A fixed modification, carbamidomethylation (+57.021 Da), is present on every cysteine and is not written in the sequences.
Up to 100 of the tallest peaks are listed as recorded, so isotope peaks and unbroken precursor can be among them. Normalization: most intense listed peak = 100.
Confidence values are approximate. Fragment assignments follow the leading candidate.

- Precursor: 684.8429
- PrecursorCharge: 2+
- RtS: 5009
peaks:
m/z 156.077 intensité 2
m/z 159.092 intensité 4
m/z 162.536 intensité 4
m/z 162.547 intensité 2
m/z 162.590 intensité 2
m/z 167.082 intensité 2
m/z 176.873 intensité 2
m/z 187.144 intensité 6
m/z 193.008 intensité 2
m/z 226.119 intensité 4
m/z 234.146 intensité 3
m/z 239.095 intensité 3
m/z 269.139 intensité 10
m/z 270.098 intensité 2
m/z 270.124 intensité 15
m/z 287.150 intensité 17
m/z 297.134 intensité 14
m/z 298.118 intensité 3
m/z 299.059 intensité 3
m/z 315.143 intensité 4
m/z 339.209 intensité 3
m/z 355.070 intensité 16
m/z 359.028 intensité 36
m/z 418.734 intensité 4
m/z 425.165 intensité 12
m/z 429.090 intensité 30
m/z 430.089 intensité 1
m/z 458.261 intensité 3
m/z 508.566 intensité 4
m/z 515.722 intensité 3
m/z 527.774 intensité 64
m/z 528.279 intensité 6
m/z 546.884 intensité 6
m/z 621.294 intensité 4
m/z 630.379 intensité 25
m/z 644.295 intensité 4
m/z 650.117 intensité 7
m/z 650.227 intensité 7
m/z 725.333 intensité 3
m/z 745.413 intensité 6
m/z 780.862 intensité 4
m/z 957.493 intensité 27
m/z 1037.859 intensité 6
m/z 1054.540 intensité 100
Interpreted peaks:
- Imm-W, 159.092
- y2, 234.146
- a2, 287.150
- b2-H2O, 297.134
- b2-NH3, 298.118
- b2, 315.143
- internal-PPDD, 425.165
- y10²⁺, 527.774
- y10²⁺+i, 528.279
- y6, 630.379
- y7, 745.413
- y9, 957.493
- y10, 1054.540
Likeliest peptide: QWPPDDPVSLSK (90%)
Chemical formula: C62H93N15O20
Monoisotopic mass: 1367.6721 Da
Precursor error: -0.6 ppm
Bond coverage: 5 of 11
Protein match: Rho GTPase-activating protein 1-like (LOC113051460, A0A6P6KFY1)
Precursor neutral mass: 1367.671 Da

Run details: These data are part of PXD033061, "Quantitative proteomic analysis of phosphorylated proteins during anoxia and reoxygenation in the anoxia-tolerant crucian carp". This one is from Carassius carassius. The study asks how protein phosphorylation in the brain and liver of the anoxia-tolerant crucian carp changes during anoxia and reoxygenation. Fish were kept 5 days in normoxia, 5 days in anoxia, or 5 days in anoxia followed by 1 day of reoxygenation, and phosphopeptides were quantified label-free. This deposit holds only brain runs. Digestion: trypsin. Instrument | Q Exactive.